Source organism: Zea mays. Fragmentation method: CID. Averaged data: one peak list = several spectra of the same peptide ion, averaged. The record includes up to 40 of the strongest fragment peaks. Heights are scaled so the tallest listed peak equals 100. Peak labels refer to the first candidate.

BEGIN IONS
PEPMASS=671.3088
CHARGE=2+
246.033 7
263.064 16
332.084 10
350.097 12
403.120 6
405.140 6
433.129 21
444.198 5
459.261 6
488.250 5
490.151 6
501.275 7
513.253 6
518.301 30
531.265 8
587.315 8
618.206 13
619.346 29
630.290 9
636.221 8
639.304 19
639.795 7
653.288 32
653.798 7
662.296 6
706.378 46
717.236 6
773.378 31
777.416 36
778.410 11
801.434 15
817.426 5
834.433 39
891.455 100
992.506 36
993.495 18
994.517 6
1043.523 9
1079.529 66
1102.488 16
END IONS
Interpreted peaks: b2 at 263.064, b3-18 at 332.084, b3 at 350.097, b4-18 at 433.129, b5-18 at 490.151, y4-17 at 501.275, y4 at 518.301, y11-18^2 at 531.265, b7-18 at 618.206, y5 at 619.346, b7 at 636.221, precursor-64^2 at 639.304, precursor-64^2 iso1 at 639.795, precursor-18^2 at 662.296, y6 at 706.378, y7 at 777.416, y7 iso1 at 778.410, y8 at 834.433, y9 at 891.455, y10 at 992.506, y10 iso1 at 993.495, y11 at 1079.529
Possible peptides:
#1 DM[+15.9949]STGGASTPFVR, probability 0.99
Modifications: oxidation on M2
Calculated monoisotopic mass: 1340.6031 Da
Explained intensity: 75%
Cleavages seen: 8 of 12